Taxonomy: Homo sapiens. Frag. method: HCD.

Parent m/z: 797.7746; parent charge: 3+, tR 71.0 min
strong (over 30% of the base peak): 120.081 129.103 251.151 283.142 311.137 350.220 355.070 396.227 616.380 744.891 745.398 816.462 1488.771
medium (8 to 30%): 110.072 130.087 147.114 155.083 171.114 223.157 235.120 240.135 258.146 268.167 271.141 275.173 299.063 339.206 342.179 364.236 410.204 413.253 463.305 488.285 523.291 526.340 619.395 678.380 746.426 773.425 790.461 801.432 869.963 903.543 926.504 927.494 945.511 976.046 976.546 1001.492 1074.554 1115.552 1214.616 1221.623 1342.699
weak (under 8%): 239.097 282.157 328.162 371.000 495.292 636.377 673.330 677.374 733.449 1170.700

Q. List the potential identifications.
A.
- IGNGVVIHLPGLFEEAEKNVQK | 0.99

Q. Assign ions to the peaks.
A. 147.114 = y1; 275.173 = y2; 488.285 = y4; 616.380 = y5; 816.462 = y7; 945.511 = y8; 1074.554 = y9; 1221.623 = y10; 1488.771 = y13; 744.891 = y13^2; 801.432 = y14^2; 869.963 = y15^2; 926.504 = y16^2; 976.046 = y17^2; 171.114 = b2; 342.179 = b4; 790.461 = b8; 903.543 = b9; 1170.700 = b12; 129.103 = y1-H2O; 130.087 = y1-NH3; 258.146 = y2-NH3; 927.494 = y8-H2O; 523.291 = b6-NH3; 636.377 = b7-NH3; 773.425 = b8-NH3; 155.083 = internal PG; 223.157 = internal IH-CO; 251.151 = internal IH; 268.167 = internal LPG; 271.141 = internal NGV; 328.162 = internal GNGV; 350.220 = internal VIH; 364.236 = internal IHL; 463.305 = internal VIHL; 110.072 = imm. H; 120.081 = imm. F; 745.398 = y13^2 13C; 976.546 = y17^2 13C

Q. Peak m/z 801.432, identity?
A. mz=801.432; ion=y14^2; description=the last 14 residues (LPGLFEEAEKNVQK), charge 2+